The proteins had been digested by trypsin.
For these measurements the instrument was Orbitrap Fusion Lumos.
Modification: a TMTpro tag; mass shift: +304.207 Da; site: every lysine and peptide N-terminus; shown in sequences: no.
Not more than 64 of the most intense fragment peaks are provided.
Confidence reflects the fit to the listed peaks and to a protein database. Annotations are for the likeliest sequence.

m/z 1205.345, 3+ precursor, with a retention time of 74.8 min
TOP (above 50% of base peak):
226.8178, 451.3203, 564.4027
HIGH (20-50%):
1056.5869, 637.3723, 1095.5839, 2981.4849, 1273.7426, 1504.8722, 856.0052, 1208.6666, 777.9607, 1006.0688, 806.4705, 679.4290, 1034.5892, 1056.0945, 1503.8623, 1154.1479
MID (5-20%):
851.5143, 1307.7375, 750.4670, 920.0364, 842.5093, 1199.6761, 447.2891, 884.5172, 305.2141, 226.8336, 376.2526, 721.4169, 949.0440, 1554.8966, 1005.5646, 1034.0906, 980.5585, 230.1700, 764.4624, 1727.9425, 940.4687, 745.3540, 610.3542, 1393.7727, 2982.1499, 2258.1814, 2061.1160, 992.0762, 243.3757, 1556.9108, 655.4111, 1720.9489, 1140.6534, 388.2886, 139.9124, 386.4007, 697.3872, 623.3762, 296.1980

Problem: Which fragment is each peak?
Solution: 451.3203 y1+, 564.4027 y2+, 679.4290 y3+, 750.4670 y4+, 851.5143 y5+, 980.5585 y6+, 1095.5839 y7+, 1208.6666 y8+, 1307.7375 y9+, 1503.8623 y11+, 1056.5869 y26+++, 376.2526 b1+, 447.2891 b2+, 610.3542 b3+, 697.3872 b4+, 1273.7426 b7+, 637.3723 b7++, 721.4169 b9++, 1554.8966 b10+, 777.9607 b10++, 806.4705 b11++, 856.0052 b12++, 884.5172 b13++, 920.0364 b14++, 1005.5646 b16++, 1056.0945 b17++, 1154.1479 b19++, 1199.6761 parent-NH3+++, 296.1980 int. PVV, 305.2141 whole tag, 1006.0688 b16++ isotope, 1504.8722 y11+ isotope

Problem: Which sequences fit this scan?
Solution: AAYSSGKPAIGVGAGNTPVVIDETADIK (99%)